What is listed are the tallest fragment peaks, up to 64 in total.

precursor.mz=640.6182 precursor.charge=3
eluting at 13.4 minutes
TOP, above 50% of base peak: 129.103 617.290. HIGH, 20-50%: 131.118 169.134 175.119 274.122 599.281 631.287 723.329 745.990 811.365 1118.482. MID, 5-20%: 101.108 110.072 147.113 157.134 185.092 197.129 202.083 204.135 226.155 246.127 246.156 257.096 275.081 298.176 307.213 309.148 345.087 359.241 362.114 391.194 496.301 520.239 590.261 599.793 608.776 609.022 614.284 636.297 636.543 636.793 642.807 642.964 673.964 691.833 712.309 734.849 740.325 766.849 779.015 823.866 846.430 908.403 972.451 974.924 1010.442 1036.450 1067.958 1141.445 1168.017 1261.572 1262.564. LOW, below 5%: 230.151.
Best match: LC[Carbamidomethyl]NSPSPQM[Oxidation]NGKPC[Carbamidomethyl]EGK - 0.99
PTMs: carbamidomethylation on C2, oxidation on M9 and carbamidomethylation on C14
Theoretical neutral mass: 1918.8336 Da
Error: -0.4 ppm
Bond coverage: 8 of 16
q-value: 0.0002
Measured neutral mass: 1918.833 Da
Stretches of unproven order: L1-C2, P5-S6, P7-Q8, M9-K12, P13-E15
What each peak is: 147.113 [y1] | 204.135 [y2] | 590.261 [y5] | 1036.450 [y9] | 1261.572 [y11] | 631.287 [y11^2] | 723.329 [y13^2] | 766.849 [y14^2] | 823.866 [y15^2] | 274.122 [b2] | 129.103 [y1-H2O] | 972.451 [y9-CH4SO] | 734.849 [y14-CH4SO^2] | 246.127 [a2] | 101.108 [immonium K]

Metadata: Digest: trypsin. Instrument | Q Exactive HF-X.